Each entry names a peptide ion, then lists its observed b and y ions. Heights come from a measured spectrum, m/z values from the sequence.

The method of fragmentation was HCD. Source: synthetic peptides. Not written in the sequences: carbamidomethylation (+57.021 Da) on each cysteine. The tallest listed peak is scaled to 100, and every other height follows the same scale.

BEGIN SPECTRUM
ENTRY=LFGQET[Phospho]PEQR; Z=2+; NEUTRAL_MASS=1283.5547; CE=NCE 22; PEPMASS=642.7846
m/z | rel_int | ion
175.119 | 8 | y1
261.160 | 41 | b2
303.178 | 10 | y2
318.181 | 9 | b3
446.240 | 13 | b4
484.198 | 8 | y7++
512.708 | 51 | y8++
529.273 | 55 | y4
575.282 | 13 | b5
586.243 | 53 | y9++
710.287 | 21 | y5
756.296 | 4 | b6
839.329 | 29 | y6
967.388 | 3 | y7
982.392 | 5 | b8
1024.410 | 100 | y8
1110.450 | 2 | b9
1171.478 | 4 | y9
END SPECTRUM

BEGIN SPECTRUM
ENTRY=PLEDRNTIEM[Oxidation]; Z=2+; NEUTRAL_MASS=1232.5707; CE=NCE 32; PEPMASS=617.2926
m/z | rel_int | ion
166.053 | 100 | y1
211.144 | 36 | b2
295.096 | 21 | y2
340.187 | 8 | b3
363.182 | 4 | b6++
408.180 | 3 | y3
413.706 | 50 | b7++
455.214 | 3 | b4
470.248 | 7 | b8++
509.228 | 3 | y4
534.770 | 20 | b9++
611.315 | 6 | b5
725.358 | 6 | b6
779.372 | 9 | y6
826.405 | 44 | b7
894.399 | 16 | y7
939.489 | 60 | b8
1023.441 | 66 | y8
1068.532 | 60 | b9
1136.525 | 29 | y9
END SPECTRUM

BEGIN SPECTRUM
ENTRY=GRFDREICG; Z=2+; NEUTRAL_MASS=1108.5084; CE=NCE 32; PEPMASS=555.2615
m/z | rel_int | ion
214.130 | 20 | b2
236.070 | 100 | y2
316.667 | 21 | b5++
381.188 | 38 | b6++
437.730 | 17 | b7++
476.225 | 57 | b4
526.751 | 49 | y8++
634.298 | 55 | y5
749.325 | 17 | y6
896.393 | 76 | y7
END SPECTRUM

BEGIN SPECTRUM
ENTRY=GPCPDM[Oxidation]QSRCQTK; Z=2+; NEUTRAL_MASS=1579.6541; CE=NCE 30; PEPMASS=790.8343
m/z | rel_int | ion
155.081 | 32 | b2
248.160 | 11 | y2
315.112 | 100 | b3
527.192 | 21 | b5
527.742 | 11 | y8++
536.250 | 11 | y4
633.782 | 84 | y10++
667.258 | 5 | b11++
692.351 | 11 | y5
713.797 | 32 | y11++
717.782 | 16 | b12++
762.324 | 16 | y12++
779.383 | 16 | y6
907.441 | 11 | y7
1045.419 | 5 | b9
1054.477 | 26 | y8
1266.557 | 84 | y10
1333.508 | 11 | b11
1426.587 | 26 | y11
END SPECTRUM

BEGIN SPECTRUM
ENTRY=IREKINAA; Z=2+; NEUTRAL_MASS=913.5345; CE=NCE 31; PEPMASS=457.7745
m/z | rel_int | ion
161.092 | 46 | y2
270.192 | 22 | b2
275.135 | 14 | y3
320.711 | 22 | b5++
377.732 | 42 | b6++
413.251 | 90 | b7++
527.330 | 92 | b4
640.414 | 100 | b5
645.357 | 10 | y6
754.457 | 66 | b6
825.494 | 8 | b7
END SPECTRUM

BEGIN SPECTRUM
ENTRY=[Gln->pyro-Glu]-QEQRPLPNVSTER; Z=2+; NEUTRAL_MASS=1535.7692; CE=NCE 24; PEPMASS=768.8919
m/z | rel_int | ion
175.119 | 35 | y1
241.082 | 2 | b2
369.140 | 3 | b3
405.209 | 2 | y3
492.241 | 4 | y4
523.275 | 6 | b9++
525.242 | 30 | b4
648.855 | 100 | y11++
735.378 | 14 | b6
802.405 | 18 | y7
946.474 | 3 | b8
1012.542 | 27 | y9
1045.542 | 5 | b9
1362.665 | 17 | b12
END SPECTRUM

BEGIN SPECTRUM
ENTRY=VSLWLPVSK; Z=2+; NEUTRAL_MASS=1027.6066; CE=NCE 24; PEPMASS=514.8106
m/z | rel_int | ion
147.113 | 3 | y1
187.108 | 31 | b2
234.145 | 6 | y2
272.179 | 4 | y5++
300.192 | 2 | b3
365.218 | 3 | y6++
421.760 | 58 | y7++
430.266 | 42 | y4
465.276 | 6 | y8++
486.271 | 10 | b4
543.350 | 56 | y5
599.355 | 6 | b5
729.429 | 100 | y6
842.513 | 57 | y7
929.545 | 49 | y8
END SPECTRUM

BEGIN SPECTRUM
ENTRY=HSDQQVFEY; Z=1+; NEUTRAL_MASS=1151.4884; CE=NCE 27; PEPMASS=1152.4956
m/z | rel_int | ion
225.098 | 9 | b2
340.125 | 10 | b3
458.192 | 1 | y3
468.184 | 23 | b4
596.242 | 63 | b5
685.319 | 2 | y5
695.311 | 100 | b6
813.378 | 3 | y6
842.379 | 51 | b7
971.422 | 75 | b8
1015.437 | 1 | y8
END SPECTRUM

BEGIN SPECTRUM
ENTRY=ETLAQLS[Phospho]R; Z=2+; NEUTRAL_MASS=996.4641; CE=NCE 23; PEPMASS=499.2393
m/z | rel_int | ion
175.119 | 9 | y1
231.098 | 32 | b2
292.134 | 5 | y4++
327.652 | 16 | y5++
342.117 | 30 | y2
344.182 | 12 | b3
384.194 | 31 | y6++
415.219 | 12 | b4
434.718 | 5 | y7++
455.201 | 37 | y3
543.277 | 5 | b5
583.260 | 41 | y4
654.297 | 100 | y5
767.381 | 45 | y6
868.429 | 3 | y7
END SPECTRUM

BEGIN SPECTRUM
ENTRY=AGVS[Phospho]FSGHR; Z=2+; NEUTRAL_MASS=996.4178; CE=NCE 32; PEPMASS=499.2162
m/z | rel_int | ion
129.066 | 13 | b2
175.119 | 45 | y1
228.134 | 7 | b3
312.178 | 9 | y2
369.199 | 36 | y3
385.653 | 8 | y6++
456.231 | 100 | y4
463.698 | 10 | y8++
603.300 | 49 | y5
770.298 | 21 | y6
END SPECTRUM

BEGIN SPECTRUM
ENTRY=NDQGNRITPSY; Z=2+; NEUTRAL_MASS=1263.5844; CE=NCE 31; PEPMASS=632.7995
m/z | rel_int | ion
182.081 | 13 | y1
230.077 | 15 | b2
269.113 | 25 | y2
343.154 | 4 | b6++
358.136 | 7 | b3
366.166 | 100 | y3
415.157 | 1 | b4
450.220 | 4 | b8++
467.214 | 11 | y4
498.746 | 2 | b9++
685.301 | 12 | b6
736.399 | 2 | y6
798.385 | 10 | b7
850.442 | 2 | y7
899.433 | 57 | b8
907.463 | 23 | y8
1035.522 | 10 | y9
1083.518 | 4 | b10
1150.549 | 1 | y10
END SPECTRUM

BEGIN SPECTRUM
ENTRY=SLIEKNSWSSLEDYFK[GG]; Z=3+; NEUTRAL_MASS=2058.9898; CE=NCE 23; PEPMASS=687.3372
m/z | rel_int | ion
201.123 | 51 | b2
261.156 | 76 | y1
314.207 | 12 | b3
408.224 | 39 | y2
443.250 | 7 | b4
464.724 | 9 | y6++
479.753 | 15 | b8++
508.240 | 10 | y7++
523.269 | 11 | b9++
551.756 | 11 | y8++
566.785 | 6 | b10++
571.287 | 15 | y3
623.327 | 6 | b11++
644.796 | 3 | y9++
685.388 | 2 | b6
686.314 | 27 | y4
687.849 | 25 | b12++
745.362 | 20 | b13++
772.420 | 16 | b7
809.381 | 11 | y12++
815.357 | 53 | y5
826.894 | 12 | b14++
873.902 | 37 | y13++
900.428 | 8 | b15++
928.441 | 20 | y6
930.444 | 100 | y14++
958.499 | 16 | b8
986.986 | 1 | y15++
1015.473 | 31 | y7
1045.531 | 10 | b9
1102.505 | 35 | y8
1132.563 | 10 | b10
1245.647 | 2 | b11
1288.584 | 1 | y9
1489.659 | 2 | y11
END SPECTRUM

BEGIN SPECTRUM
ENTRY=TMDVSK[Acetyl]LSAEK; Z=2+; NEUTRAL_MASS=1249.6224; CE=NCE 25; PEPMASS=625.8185
m/z | rel_int | ion
147.113 | 4 | y1
233.095 | 28 | b2
276.155 | 3 | y2
347.193 | 5 | y3
348.122 | 33 | b3
402.727 | 2 | y7++
434.225 | 15 | y4
447.191 | 9 | b4
452.261 | 2 | y8++
509.774 | 3 | y9++
534.223 | 2 | b5
547.309 | 11 | y5
575.295 | 6 | y10++
704.328 | 3 | b6
717.414 | 11 | y6
804.446 | 53 | y7
817.412 | 3 | b7
903.515 | 21 | y8
1018.542 | 100 | y9
1104.524 | 1 | b10
1149.582 | 3 | y10
END SPECTRUM